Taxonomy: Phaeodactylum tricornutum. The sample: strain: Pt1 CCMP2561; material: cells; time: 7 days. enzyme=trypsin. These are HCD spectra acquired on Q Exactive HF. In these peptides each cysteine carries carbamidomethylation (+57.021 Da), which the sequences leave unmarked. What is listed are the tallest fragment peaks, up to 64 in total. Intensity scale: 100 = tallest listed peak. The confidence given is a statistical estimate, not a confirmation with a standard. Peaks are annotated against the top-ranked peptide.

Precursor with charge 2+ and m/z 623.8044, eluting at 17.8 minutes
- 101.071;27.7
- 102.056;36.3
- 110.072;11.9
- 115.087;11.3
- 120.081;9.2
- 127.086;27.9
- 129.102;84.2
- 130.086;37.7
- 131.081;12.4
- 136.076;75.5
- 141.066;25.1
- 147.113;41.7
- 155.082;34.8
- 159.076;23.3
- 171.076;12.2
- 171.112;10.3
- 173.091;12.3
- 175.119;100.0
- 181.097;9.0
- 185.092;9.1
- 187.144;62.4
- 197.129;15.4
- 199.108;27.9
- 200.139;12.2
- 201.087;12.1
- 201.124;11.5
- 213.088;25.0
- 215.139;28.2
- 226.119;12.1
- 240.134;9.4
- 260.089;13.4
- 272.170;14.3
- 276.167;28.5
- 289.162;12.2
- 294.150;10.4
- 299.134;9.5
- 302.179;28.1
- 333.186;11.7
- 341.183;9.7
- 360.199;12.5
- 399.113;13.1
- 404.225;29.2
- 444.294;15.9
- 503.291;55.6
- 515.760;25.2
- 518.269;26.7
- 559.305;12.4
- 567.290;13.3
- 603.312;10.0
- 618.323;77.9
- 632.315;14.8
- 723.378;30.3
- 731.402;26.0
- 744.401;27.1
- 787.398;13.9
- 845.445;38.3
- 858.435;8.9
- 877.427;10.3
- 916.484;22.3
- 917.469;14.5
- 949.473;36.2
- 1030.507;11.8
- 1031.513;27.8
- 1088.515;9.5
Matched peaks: y1 = 175.119; y5 = 503.291; y6 = 618.323; y7 = 731.402; y8 = 845.445; y9 = 916.484; y10 = 1031.513; b2 = 159.076; b2-H2O = 141.066; a2 = 131.081; internal SGD = 260.089
ID: ASGDANIDAASVR
Confidence: firm, 99%
Formula: C49H83N17O21
Calculated mass: 1245.5949 Da
Precursor error: -0.6 ppm
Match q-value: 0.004
Organism: Phaeodactylum tricornutum
Observed mass: 1245.594 Da
Peptide ends: one end was not made by the enzyme
Order not shown by the fragments: A1-S2, A9-V12